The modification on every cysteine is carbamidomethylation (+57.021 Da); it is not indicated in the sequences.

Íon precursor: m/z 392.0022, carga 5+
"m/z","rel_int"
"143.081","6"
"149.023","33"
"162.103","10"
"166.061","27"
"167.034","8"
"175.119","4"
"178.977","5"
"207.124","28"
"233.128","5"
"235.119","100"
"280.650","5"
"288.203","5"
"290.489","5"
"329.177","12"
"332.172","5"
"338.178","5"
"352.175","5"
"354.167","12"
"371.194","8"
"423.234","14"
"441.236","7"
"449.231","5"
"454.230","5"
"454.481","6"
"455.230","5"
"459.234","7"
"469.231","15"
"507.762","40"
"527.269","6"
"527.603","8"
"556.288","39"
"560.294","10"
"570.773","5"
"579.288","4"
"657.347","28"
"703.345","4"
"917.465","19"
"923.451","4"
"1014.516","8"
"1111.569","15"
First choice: (+43.01)-VPHPHPHPPPYPHFTR
ID confidence: confident, 99%
Alternatives: none in contention
Modified residues: carbamylation on the N-terminus | Elemental formula: C93H126N28O20 | Protein: Scaffold attachment factor B2 (SAFB2, Q14151) | Species: Homo sapiens | Measured neutral mass: 1954.975 Da
Peak labels: 235.12 -> int(PH) | 507.76 -> y8^2+ | 556.29 -> y9^2+ | 657.35 -> y5 | 207.12 -> int(PH-28) | 917.47 -> y7 | 1111.57 -> y9 | 469.23 -> int(PHPH) | 423.23 -> y3 | 329.18 -> y5^2+ | 560.29 -> y4 | 527.60 -> y13^3+ isotope | 371.19 -> y9^3+ | 1014.52 -> y8 | 459.23 -> y7^2+ | 143.08 -> b1 | 527.27 -> y13^3+ | 455.23 -> int(PPPY) | 280.65 -> y4^2+ | 449.23 -> y11^3+ | 332.17 -> int(PHP) | 175.12 -> y1 | 703.35 -> int(PHPHPH)

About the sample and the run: The biological material was derived from Homo sapiens. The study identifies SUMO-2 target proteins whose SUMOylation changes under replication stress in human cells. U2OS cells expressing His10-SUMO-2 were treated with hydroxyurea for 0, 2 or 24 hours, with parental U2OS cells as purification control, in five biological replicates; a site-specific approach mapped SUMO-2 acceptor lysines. The digest was prepared with trypsin. Peptides were fragmented with HCD.